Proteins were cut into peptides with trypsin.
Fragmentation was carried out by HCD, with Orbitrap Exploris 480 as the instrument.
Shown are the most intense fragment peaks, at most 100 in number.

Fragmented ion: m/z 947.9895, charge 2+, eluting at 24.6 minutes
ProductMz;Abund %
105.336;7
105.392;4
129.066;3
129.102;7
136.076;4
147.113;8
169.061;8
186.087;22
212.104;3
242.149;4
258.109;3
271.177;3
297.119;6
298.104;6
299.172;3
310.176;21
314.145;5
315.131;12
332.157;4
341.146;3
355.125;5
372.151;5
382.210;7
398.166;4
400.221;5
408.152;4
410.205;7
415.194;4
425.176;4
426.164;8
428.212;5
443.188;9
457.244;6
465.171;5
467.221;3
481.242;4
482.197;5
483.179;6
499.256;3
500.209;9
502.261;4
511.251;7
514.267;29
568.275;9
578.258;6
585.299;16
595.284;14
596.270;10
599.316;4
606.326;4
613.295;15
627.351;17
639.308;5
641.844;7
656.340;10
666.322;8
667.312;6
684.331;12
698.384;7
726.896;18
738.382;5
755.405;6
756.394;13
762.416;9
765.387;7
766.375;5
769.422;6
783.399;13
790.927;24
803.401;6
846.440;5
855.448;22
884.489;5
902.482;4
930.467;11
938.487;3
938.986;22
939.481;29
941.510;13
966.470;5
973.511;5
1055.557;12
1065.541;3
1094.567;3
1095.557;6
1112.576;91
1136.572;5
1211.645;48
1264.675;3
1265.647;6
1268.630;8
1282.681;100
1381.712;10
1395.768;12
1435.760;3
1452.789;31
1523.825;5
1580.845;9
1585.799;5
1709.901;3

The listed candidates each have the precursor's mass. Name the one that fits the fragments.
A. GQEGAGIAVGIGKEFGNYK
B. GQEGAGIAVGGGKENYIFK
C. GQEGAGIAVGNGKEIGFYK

C, GQEGAGIAVGNGKEIGFYK. Matched b and y ions stand at 28 for A, 26 for B and 35 for C.

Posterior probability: 99%
Ions assigned: y1 147.11, y2 310.18, y3 457.24, y4 514.27, y5 627.35, y6 756.39, y7 884.49, y8 941.51, y9 1055.56, y10 1112.58, y11 1211.65, y11++ 606.33, y12 1282.68, y12++ 641.84, y13 1395.77, y13++ 698.38, y14 1452.79, y14++ 726.90, y15 1523.83, y15++ 762.42, y16 1580.85, y16++ 790.93, y17 1709.90, y17++ 855.45, b2 186.09, b3 315.13, b4 372.15, b5 443.19, b6 500.21, b7 613.30, b8 684.33, b9 783.40, b14 1268.63, b15 1381.71, b17 1585.80, y1-H2O 129.10, y6-H2O 738.38, y10-H2O 1094.57, y10-NH3 1095.56, y12-H2O 1264.68, y12-NH3 1265.65, y14-NH3 1435.76, y17-H2O++ 846.44, b2-NH3 169.06, b3-H2O 297.12, b3-NH3 298.10, b4-NH3 355.13, b5-H2O 425.18, b5-NH3 426.16, b6-H2O 482.20, b6-NH3 483.18, b7-H2O 595.28, b7-NH3 596.27, b8-H2O 666.32, b8-NH3 667.31, b9-H2O 765.39, b9-NH3 766.38, a5 415.19, a7 585.30, a8 656.34, a9 755.41, precursor-H2O++ 938.99, precursor-NH3++ 939.48, int(GA) 129.07, int(AGI) 242.15, int(QE) 258.11, int(GAGI) 299.17, int(IGFY) 481.24, imm. Y 136.08